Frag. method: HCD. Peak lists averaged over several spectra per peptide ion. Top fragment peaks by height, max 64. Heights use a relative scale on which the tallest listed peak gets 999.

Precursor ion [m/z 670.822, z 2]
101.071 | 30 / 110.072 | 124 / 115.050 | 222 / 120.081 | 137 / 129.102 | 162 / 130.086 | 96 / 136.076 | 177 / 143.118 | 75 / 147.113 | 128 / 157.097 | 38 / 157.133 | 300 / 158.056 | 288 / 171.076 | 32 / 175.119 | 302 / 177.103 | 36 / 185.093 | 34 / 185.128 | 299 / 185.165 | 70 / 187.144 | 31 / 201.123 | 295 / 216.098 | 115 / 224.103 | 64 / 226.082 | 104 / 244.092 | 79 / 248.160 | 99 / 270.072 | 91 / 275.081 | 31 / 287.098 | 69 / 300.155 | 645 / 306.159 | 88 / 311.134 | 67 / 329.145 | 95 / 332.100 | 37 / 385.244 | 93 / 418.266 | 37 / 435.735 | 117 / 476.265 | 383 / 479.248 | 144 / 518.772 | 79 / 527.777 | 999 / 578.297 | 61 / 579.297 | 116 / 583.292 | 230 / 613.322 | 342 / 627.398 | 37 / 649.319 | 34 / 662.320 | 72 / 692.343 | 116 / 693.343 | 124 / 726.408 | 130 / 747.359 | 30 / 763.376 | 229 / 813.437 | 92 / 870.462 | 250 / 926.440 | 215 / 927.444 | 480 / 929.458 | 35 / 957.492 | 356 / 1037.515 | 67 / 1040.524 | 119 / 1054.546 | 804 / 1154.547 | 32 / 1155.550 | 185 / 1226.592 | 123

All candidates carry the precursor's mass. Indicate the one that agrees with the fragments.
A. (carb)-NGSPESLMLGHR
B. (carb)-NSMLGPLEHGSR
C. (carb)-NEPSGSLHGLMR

Choice C, (carb)-NEPSGSLHGLMR.

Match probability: 99%
Peak identities: {"175.12": "y1", "306.16": "y2", "476.27": "y4", "613.32": "y5", "726.41": "y6", "813.44": "y7", "870.46": "y8", "435.74": "y8²⁺", "957.49": "y9", "479.25": "y9²⁺", "1054.55": "y10", "527.78": "y10²⁺", "158.06": "b1", "287.10": "b2", "1037.52": "y10-NH3", "518.77": "y10-H2O²⁺", "583.29": "y11-H2O²⁺", "270.07": "b2-NH3", "157.10": "internal-PS-CO", "185.09": "internal-PS", "201.12": "internal-SL", "329.15": "internal-PSGS", "579.30": "internal-PSGSLH", "110.07": "Imm-H"}